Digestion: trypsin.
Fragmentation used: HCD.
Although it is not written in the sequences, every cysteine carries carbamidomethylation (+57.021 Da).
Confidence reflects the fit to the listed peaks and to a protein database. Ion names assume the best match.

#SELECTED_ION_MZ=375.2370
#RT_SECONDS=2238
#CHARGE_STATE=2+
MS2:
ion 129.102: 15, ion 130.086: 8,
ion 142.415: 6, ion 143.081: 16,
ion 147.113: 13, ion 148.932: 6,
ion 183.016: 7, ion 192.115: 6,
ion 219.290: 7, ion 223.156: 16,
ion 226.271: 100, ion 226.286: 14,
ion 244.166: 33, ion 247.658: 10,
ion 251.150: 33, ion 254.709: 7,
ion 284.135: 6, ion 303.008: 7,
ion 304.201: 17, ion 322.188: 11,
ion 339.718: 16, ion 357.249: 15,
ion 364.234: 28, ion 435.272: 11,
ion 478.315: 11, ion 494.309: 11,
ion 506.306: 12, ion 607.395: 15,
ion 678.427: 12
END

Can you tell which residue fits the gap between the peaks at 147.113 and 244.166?
Subtraction gives 97.053, which matches the residue mass of proline (P) (97.053).

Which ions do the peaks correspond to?
y1-H2O = 129.102, y1-NH3 = 130.086, b2 = 143.081, y1 = 147.113, y2 = 244.166, y4 2+ = 247.658, y5 2+ = 304.201, internal-ALH = 322.188, y6 2+ = 339.718, y3 = 357.249, internal-LHL = 364.234, internal-ALHL = 435.272, a5 = 478.315, y4 = 494.309, b5 = 506.306, y5 = 607.395, y6 = 678.427

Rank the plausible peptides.
1. AALHLPK | 99%

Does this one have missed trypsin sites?
No missed cleavages.

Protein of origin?
Adenosylhomocysteinase (CHLRE_03g204250v5, A8IXE0, Chlamydomonas reinhardtii), residues 446 to 452.

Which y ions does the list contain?
y1, y2, y3, y4, y5 and y6.